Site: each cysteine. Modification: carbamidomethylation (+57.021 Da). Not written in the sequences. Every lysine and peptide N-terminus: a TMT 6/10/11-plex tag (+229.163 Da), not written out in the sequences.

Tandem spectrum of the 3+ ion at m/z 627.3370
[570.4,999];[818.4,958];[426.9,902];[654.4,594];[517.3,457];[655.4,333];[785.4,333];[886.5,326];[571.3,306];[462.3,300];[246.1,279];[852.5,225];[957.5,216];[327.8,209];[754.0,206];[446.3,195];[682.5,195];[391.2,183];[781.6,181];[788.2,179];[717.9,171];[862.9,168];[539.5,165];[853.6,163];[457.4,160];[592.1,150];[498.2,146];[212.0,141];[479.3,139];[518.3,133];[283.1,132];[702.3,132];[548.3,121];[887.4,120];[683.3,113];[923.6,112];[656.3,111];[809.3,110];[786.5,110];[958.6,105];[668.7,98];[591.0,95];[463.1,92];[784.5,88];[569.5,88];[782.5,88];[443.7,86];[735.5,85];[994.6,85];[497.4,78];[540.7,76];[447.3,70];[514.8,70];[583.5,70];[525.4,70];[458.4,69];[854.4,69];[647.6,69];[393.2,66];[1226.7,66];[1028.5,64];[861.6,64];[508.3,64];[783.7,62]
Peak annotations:
570.4	b3
818.4	b14(2+)
426.9	b6(2+)
654.4	y6
517.3	y5
655.4	y6+i
785.4	y7
886.5	y8
571.3	b3+i
246.1	y2
852.5	b6
957.5	y9
327.8	y6(2+)
446.3	y4
682.5	b11(2+)
781.6	b5
717.9	b12(2+)
539.5	b9-H2O(2+)
457.4	b2
498.2	b8(2+)
479.3	y9(2+)
518.3	y5+i
548.3	b9(2+)
887.4	y8+i
923.6	b7
786.5	y7+i
958.6	y9+i
782.5	b5+i
443.7	y8(2+)
994.6	b8
447.3	y4+i
514.8	y10(2+)
393.2	y7(2+)
1226.7	b10
1028.5	y10
Suggested sequence: NLLPNAAATMHAAEAR
ID confidence: secure
PTMs: only the fixed ones | Elemental formula: C77[13C]4H135N24[15N]O24S | Monoisotopic mass: 1878.9937 Da | Precursor error: -2.4 ppm | Intensity explained: 73% | Cleavages seen: 11 of 15 | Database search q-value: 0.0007 | Neutral mass: 1878.989 Da | Order not shown by the fragments: N1-L2, P4-N5, A13-E14, A15-R16

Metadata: In terms of species, the sample is from Pelagomonas calceolata. Sample conditions: strain: CCMP1756; material: cells; medium: Aquil synthetic seawater; mixed conditions: iron replete, deplete and resupply at high and low light, day and night, plus pooled reference; fraction: 3. Digestion: trypsin. Mass spectrometer: LTQ Orbitrap Velos. Fragmentation method: CID. MS2 resolution: low (0.5 m/z tolerance).